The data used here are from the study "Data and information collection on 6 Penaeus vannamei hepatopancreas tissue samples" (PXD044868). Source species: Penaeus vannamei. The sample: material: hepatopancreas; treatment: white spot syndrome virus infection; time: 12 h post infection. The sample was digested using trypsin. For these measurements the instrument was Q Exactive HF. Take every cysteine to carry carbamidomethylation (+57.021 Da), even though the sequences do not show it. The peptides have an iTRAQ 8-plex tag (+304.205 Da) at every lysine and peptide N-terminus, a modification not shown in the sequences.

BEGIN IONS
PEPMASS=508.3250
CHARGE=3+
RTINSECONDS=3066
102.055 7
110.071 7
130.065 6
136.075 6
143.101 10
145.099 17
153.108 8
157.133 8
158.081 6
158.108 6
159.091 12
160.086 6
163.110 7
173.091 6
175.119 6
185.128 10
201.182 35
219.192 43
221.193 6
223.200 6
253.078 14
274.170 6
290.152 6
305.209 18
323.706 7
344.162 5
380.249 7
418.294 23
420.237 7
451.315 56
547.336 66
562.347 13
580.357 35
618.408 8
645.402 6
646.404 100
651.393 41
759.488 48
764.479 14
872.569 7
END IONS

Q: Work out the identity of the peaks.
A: y1+ +K = 451.315, y2+ +E = 580.357, y3+ +A = 651.393, y4+ +L = 764.479, b1+ +I = 418.294, b2+ +E = 547.336, b3+ +V = 646.404, b4+ +I = 759.488, b5+ +L = 872.569, y2-H2O+ = 562.347, a3+ = 618.408, internal LA-CO = 157.133, internal LA = 185.128, immonium E = 102.055, whole tag = 305.209

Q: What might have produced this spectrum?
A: IEVILAEK (99%)

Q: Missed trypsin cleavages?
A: It has none.

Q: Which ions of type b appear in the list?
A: b1, b2, b3, b4 and b5.

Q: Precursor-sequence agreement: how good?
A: The deviation from the calculated m/z of 508.3270 is -3.9 ppm.